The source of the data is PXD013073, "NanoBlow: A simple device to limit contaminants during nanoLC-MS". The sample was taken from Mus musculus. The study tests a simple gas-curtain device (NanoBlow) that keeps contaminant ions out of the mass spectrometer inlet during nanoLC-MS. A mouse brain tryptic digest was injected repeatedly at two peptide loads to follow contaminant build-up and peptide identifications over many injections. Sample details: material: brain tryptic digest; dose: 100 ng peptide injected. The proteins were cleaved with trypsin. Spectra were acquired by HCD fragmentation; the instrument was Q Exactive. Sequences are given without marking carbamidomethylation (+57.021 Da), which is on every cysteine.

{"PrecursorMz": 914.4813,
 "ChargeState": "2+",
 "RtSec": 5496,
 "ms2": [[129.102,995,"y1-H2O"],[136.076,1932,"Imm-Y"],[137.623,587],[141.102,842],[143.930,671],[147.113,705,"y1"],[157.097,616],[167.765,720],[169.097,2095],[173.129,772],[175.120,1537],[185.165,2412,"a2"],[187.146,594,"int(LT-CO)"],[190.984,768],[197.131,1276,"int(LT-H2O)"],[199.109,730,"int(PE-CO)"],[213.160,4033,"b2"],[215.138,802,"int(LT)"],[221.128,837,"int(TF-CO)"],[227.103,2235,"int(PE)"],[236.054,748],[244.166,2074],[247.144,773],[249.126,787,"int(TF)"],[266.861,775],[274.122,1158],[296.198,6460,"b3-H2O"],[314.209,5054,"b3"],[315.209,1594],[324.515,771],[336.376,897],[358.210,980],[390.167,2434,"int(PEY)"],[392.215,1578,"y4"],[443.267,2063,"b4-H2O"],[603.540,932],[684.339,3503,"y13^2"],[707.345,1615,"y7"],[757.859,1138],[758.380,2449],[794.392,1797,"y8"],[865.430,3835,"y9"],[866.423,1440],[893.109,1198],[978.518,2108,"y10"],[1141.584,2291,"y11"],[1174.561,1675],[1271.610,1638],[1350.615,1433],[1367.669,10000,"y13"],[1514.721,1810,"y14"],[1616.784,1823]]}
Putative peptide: VLTFPEYIASLSDSGTK, secure
Modified residues: none
Calculated monoisotopic mass: 1826.9302 Da
Precursor error: +9.8 ppm
From protein: Astrotactin-1 (Astn1, Q61137)
Location: 915-931
Observed mass: 1826.948 Da
Order not fixed by the main ion series: V1-L2, P5-E6, L11-D13, S14-T16